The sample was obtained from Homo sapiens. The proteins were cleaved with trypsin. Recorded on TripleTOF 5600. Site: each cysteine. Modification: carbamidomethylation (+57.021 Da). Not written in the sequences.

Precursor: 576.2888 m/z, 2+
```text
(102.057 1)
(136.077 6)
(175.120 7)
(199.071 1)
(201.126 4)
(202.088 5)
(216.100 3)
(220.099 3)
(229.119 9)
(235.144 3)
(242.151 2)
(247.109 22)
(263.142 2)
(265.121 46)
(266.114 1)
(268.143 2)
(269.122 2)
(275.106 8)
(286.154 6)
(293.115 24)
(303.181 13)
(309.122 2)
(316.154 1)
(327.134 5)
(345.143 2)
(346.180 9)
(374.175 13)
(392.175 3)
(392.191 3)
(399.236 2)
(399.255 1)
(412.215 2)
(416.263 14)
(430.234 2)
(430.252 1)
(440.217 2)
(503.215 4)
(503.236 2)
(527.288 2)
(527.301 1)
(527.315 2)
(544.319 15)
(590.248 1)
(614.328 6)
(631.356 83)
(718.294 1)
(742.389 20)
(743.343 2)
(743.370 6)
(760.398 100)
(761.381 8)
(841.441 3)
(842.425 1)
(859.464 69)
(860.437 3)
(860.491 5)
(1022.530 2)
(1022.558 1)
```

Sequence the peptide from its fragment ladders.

The precursor has m/z 576.2888 and charge 2+, which gives a neutral mass of 1150.563 Da.

y series | from C-terminus | start H2O + H+ (19.018):
y1 175.120: +156.102 = R
y2 303.181: +128.061 = Q
y3 416.263: +113.082 = L/I
y4 544.319: +128.056 = Q
y5 631.356: +87.037 = S
y6 760.398: +129.042 = E
y7 859.464: +99.066 = V
y8 1022.530: +163.066 = Y
Intact peptide (MH+) less the final y ion: 129.04 = E

The sequence assigned to this spectrum is EYVESQLQR, and its computed mass is 1150.562 Da. Caveat: nothing in these steps tells L from I.

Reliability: 0.99
Matched peaks: y6+ at 760.398 | y5+ at 631.356 | y7+ at 859.464 | a2+ at 265.121 | b2+ at 293.115 | y6-H2O+ at 742.389 | y4+ at 544.319 | y3+ at 416.263 | b3-H2O+ at 374.175 | y2+ at 303.181 | int(VE) at 229.119 | b2-H2O+ at 275.106 | y1+ at 175.120 | y5-NH3+ at 614.328 | immonium Y at 136.077 | y6-NH3+ at 743.370 | y2-NH3+ at 286.154 | int(ESQ-H2O) at 327.134 | b4-H2O+ at 503.215 | int(VE-CO) at 201.126 | int(SQ) at 216.100 | int(YV-CO) at 235.144 | y3-NH3+ at 399.236 | int(QL) at 242.151 | int(YV) at 263.142 | int(ESQ) at 345.143 | y7++ at 430.234 | y8+ at 1022.530 | int(VES) at 316.154 | b5-H2O+ at 590.248